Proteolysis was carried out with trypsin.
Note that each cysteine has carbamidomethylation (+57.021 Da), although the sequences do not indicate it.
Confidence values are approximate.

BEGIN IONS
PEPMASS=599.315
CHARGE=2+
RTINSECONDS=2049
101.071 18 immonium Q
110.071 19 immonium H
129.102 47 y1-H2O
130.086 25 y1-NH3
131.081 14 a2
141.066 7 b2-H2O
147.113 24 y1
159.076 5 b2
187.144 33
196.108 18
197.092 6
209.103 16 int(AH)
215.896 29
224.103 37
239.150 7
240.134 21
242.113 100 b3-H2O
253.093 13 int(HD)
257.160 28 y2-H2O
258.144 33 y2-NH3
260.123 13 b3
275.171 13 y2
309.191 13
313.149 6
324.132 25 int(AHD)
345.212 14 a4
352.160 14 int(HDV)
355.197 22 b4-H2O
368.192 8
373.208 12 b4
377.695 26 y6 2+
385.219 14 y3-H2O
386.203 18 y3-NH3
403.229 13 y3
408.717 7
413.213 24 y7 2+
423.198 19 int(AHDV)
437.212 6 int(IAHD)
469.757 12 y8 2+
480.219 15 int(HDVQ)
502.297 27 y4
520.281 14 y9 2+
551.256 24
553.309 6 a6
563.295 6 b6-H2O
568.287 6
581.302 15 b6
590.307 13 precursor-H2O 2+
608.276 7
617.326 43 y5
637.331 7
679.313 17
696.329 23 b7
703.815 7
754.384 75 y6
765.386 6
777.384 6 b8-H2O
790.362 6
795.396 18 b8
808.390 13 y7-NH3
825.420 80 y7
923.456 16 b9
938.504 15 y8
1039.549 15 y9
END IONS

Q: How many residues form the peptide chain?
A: Residues: 11.

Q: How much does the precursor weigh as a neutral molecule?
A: 1196.615 Da, where the mass equals 2 times (m/z − 1.00728).

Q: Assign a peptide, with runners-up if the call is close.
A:
* GTTIAHDVQQK (0.99)

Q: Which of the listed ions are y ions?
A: y1, y2, y3, y4, y5, y6, y7, y8 and y9.

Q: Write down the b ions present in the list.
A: b2, b3, b4, b6, b7, b8 and b9.